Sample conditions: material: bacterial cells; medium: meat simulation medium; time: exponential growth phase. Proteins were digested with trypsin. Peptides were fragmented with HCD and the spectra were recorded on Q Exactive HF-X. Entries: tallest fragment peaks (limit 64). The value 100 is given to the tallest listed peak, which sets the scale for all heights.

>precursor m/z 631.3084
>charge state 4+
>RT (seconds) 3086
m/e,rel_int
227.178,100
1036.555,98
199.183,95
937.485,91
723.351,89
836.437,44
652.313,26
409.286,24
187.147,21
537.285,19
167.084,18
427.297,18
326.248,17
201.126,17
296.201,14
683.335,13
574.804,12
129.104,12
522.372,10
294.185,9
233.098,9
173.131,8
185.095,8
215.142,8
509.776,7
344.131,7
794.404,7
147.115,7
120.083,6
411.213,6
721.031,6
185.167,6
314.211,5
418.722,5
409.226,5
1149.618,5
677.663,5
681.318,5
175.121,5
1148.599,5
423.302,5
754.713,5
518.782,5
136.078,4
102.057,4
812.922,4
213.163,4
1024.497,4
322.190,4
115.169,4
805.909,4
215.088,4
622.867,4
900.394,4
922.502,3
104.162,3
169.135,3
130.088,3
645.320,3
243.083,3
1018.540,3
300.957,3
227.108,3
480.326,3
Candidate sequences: {"EMTLNDGHTFVEPEKIEEEFK": "90%"}
Modifications: none
Calculated mass: 2521.1683 Da
Bond coverage: 11 of 20
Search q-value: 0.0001
Protein: Threonine--tRNA ligase (thrS, A0A9Q3T008)
Precursor neutral mass: 2521.204 Da
Order taken from the database: E1-M2, D6-H8, T9-E12, P13-E14
Annotated peaks: {"683.335": "y17^3", "574.804": "y9^2", "129.104": "y1-H2O", "294.185": "y2", "233.098": "a2", "344.131": "b3-H2O", "794.404": "y6", "147.115": "y1", "120.083": "F immonium", "721.031": "y18^3", "681.318": "y5", "1148.599": "y9", "754.713": "y19^3", "102.057": "a1", "812.922": "y13^2", "1024.497": "y17^2", "922.502": "y7", "130.088": "y1-NH3", "645.320": "y16^3", "243.083": "b2-H2O"}
Likely also present: LIVTIADQSFR (2+, m/z 631.87): y1 175.121, b2 227.178, y2 322.190, b3 326.248, y3 409.226, b4 427.297, y4 537.285, y5 652.313, y6 723.351, y7 836.437, y8 937.485, y9 1036.555